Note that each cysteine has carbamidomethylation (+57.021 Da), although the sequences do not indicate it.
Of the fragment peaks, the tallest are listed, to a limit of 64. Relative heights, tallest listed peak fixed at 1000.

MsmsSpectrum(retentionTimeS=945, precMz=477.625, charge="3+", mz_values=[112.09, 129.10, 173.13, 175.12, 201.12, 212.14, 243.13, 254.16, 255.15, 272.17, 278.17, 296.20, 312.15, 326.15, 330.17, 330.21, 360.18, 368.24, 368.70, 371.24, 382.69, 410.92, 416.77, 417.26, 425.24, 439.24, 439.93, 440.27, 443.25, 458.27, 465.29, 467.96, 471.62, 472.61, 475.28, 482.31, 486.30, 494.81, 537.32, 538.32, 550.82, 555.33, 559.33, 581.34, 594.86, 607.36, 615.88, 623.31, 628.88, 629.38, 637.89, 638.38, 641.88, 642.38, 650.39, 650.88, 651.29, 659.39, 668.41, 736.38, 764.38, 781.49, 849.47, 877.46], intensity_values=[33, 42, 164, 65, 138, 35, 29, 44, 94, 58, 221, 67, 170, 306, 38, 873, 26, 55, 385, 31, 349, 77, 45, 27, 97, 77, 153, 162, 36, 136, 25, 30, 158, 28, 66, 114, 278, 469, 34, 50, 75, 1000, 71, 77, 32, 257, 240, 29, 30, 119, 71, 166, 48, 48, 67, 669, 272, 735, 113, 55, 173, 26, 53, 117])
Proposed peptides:
- ISLEPRPRPLPR, probability 0.99
Modifications: none
Theoretical neutral mass: 1429.8518 Da
Share of listed intensity explained: 46%
Bond coverage: 8 of 11
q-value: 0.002
Precursor neutral mass: 1429.853 Da
Cleavage: one end was not made by the enzyme
Order not fixed by the main ion series: P5-R6, P7-R8, P9-L10
Interpreted peaks: 112.09 R-NH3 immonium, 173.13 a(2), 175.12 y(1), 201.12 b(2), 243.13 internal-LE, 254.16 y(2)-H2O, 255.15 y(2)-NH3, 272.17 y(2), 296.20 b(3)-H2O, 368.24 y(6)^2+, 410.92 y(10)^3+, 425.24 b(4)-H2O, 439.93 y(11)^3+, 440.27 y(11)^3+ iso1, 443.25 b(4), 471.62 prec-H2O^3+, 475.28 b(8)^2+, 482.31 y(4), 486.30 y(8)-NH3^2+, 494.81 y(8)^2+, 550.82 y(9)-NH3^2+, 559.33 y(9)^2+, 607.36 y(10)-NH3^2+, 615.88 y(10)^2+, 628.88 b(11)^2+, 650.39 y(11)-H2O^2+, 650.88 y(11)-NH3^2+, 659.39 y(11)^2+

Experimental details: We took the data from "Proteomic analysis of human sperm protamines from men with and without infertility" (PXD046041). The analysed material came from Homo sapiens. Experimental condition: material: sperm; extract: acid-extracted protamines, gel bands of protamine 1 and 2. The sample was digested using trypsin. The experiment used Orbitrap Fusion Lumos as its mass spectrometer.